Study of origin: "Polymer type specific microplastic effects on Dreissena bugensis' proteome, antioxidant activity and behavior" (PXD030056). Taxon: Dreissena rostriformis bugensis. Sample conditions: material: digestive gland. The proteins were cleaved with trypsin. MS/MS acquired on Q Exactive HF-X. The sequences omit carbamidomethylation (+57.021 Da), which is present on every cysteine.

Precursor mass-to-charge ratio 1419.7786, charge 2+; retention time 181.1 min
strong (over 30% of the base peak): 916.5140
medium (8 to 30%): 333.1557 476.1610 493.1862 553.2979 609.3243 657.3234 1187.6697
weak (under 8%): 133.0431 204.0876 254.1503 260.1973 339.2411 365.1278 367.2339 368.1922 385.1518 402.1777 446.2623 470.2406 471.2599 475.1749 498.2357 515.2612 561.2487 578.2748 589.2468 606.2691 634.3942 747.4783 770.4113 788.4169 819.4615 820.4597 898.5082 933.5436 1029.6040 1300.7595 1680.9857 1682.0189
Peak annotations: y2 260.20; y4 446.26; y5 609.32; y7 819.46; y8 916.51; y9 1029.60; y17^2+ 898.51; b3 333.16; b4 493.19; b5 606.27; b4-18 475.17; b4-17 476.16; b5-17 589.25; a5 578.27; internal GFC 365.13; internal CIPV 470.24; internal PPIY 471.26; internal PPIYAD 657.32; C(cam) immonium 133.04; y7 iso1 820.46
Proposed sequence: QGFCIPVAIGEPGLLLGSIPPIYADLK, probability 90%
Modifications: only the fixed ones | Chemical formula: C133H212N30O36S | Theoretical neutral mass: 2837.5401 Da | Precursor mass error: +0.9 ppm | Intensity explained: 66% | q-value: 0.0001 | Residues whose order the peaks leave open: Q1-F3, P6-G10, E11-S18, P21-I22, A24-D25, L26-K27